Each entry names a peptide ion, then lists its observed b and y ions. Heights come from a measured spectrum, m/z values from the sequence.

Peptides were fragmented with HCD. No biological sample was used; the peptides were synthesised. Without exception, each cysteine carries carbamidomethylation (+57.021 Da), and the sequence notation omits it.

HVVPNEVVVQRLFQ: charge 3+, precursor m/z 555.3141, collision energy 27
147.076 [38] = y(1) | 217.132 [1] = b(4)++ | 237.135 [17] = b(2) | 274.153 [4] = b(5)++ | 294.145 [27] = y(2) | 336.203 [46] = b(3)
338.674 [43] = b(6)++ | 346.198 [2] = y(5)++ | 388.208 [33] = b(7)++ | 395.732 [15] = y(6)++ | 407.229 [2] = y(3) | 433.256 [2] = b(4)
437.743 [11] = b(8)++ | 445.266 [6] = y(7)++ | 547.299 [21] = b(5) | 563.330 [16] = y(4) | 629.357 [12] = b(11)++ | 676.341 [100] = b(6)
685.899 [25] = b(12)++ | 691.389 [49] = y(5) | 759.433 [19] = b(13)++ | 775.410 [43] = b(7) | 790.457 [69] = y(6) | 874.478 [14] = b(8)
889.525 [66] = y(7) | 973.547 [1] = b(9) | 988.594 [5] = y(8)

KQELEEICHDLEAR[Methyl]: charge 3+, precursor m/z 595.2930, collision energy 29
189.135 [9] = y(1) | 195.111 [1] = y(3)++ | 257.161 [9] = b(2) | 260.172 [38] = y(2) | 377.696 [32] = y(6)++ | 386.203 [7] = b(3)
389.214 [11] = y(3) | 457.711 [25] = y(7)++ | 499.287 [2] = b(4) | 502.298 [24] = y(4) | 514.253 [21] = y(8)++ | 578.774 [19] = y(9)++
584.277 [21] = b(9)++ | 617.325 [49] = y(5) | 628.330 [8] = b(5) | 641.790 [20] = b(10)++ | 643.296 [26] = y(10)++ | 698.332 [8] = b(11)++
699.838 [39] = y(11)++ | 754.384 [48] = y(6) | 757.373 [21] = b(6) | 762.854 [19] = b(12)++ | 764.359 [100] = y(12)++ | 798.372 [2] = b(13)++
828.388 [71] = y(13)++ | 870.457 [17] = b(7) | 914.415 [36] = y(7) | 1027.499 [11] = y(8) | 1030.487 [12] = b(8) | 1156.542 [7] = y(9)
1285.584 [4] = y(10)

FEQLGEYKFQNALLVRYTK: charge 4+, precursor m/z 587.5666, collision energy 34
147.113 [58] = y(1) | 248.160 [12] = y(2) | 277.118 [100] = b(2) | 390.242 [25] = y(6)++ | 405.177 [61] = b(3) | 446.784 [29] = y(7)++
482.303 [15] = y(8)++ | 494.293 [10] = y(12)+++ | 518.261 [10] = b(4) | 539.324 [14] = y(9)++ | 548.647 [24] = y(13)+++ | 567.325 [26] = y(4)
603.354 [18] = y(10)++ | 610.668 [49] = y(15)+++ | 648.363 [27] = y(16)+++ | 666.393 [63] = y(5) | 676.888 [37] = y(11)++ | 704.325 [5] = b(6)
740.935 [21] = y(12)++ | 779.477 [90] = y(6) | 822.467 [30] = y(13)++ | 886.988 [8] = y(14)++ | 892.561 [44] = y(7) | 915.499 [45] = y(15)++
963.599 [19] = y(8) | 972.041 [17] = y(16)++ | 1077.641 [14] = y(9) | 1205.700 [5] = y(10) | 1352.769 [6] = y(11)

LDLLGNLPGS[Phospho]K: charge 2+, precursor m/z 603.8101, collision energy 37
147.113 [35] = y(1) | 229.118 [100] = b(2) | 342.202 [57] = b(3) | 468.185 [55] = y(4) | 752.334 [29] = y(7) | 865.418 [8] = y(8)